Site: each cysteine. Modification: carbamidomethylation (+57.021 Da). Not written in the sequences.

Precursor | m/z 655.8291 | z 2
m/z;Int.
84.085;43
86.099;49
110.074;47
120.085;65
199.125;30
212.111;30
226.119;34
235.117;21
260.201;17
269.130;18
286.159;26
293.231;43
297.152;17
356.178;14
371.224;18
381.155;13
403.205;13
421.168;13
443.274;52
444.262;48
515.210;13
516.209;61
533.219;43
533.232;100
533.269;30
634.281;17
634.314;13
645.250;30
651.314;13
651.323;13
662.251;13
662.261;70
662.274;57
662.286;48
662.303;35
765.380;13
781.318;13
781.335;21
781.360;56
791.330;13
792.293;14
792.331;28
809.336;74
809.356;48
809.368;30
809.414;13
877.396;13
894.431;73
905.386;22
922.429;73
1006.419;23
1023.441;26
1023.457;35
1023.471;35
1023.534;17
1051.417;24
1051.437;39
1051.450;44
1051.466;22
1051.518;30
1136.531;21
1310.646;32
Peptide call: RSSSDEFLEIK [secure]
Mods: none | Elemental formula: C56H91N15O21 | Precursor error: -5.9 ppm | Precursor neutral mass: 1309.644 Da
Peaks accounted for:
* 86.099 = immonium L/I
* 260.201 = y2
* 371.224 = y3-18
* 516.209 = b5-17
* 533.232 = b5
* 634.281 = a6
* 645.250 = b6-17
* 662.274 = b6
* 791.330 = b7-18
* 792.331 = b7-17
* 809.336 = b7
* 894.431 = a8
* 905.386 = b8-17
* 922.429 = b8
* 1023.471 = a9
* 1051.466 = b9
* 1136.531 = y10-18

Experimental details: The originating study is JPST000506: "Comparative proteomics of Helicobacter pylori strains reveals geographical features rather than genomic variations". Peptides were produced with trypsin as the protease.